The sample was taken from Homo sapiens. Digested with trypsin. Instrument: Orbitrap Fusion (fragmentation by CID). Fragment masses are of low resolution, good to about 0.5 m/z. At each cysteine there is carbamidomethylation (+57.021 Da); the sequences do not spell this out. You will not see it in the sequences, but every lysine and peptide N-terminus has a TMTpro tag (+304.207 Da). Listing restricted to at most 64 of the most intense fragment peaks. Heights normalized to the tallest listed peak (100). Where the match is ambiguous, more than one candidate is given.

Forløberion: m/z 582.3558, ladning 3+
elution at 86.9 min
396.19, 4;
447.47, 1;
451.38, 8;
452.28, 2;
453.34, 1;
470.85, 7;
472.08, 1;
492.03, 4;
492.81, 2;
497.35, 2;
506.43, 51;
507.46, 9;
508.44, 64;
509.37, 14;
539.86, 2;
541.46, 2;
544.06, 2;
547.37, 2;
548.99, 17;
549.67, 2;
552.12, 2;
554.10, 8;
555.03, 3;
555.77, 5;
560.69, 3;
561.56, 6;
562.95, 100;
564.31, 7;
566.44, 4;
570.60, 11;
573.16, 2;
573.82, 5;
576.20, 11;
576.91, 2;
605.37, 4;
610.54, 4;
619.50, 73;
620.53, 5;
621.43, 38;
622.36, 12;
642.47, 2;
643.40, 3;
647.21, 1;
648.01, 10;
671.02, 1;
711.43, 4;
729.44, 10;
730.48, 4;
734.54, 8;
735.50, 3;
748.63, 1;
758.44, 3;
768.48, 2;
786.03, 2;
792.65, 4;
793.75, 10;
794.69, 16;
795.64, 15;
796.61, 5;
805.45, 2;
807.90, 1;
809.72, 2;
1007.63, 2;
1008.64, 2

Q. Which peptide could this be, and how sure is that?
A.
1. VHTSPNAIIGK (confidence 99%)

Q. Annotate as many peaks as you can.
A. y1 at 451.38, y1 13C at 452.28, b6++ at 470.85, b7++ at 506.43, y2 at 508.44, y2 13C at 509.37, b2 at 541.46, b8++ at 562.95, b9++ at 619.50, y3 at 621.43, y3 13C at 622.36, b10++ at 648.01, b4-H2O at 711.43, b4 at 729.44, b4 13C at 730.48, y4 at 734.54, y4 13C at 735.50

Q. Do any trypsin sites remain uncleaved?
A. None.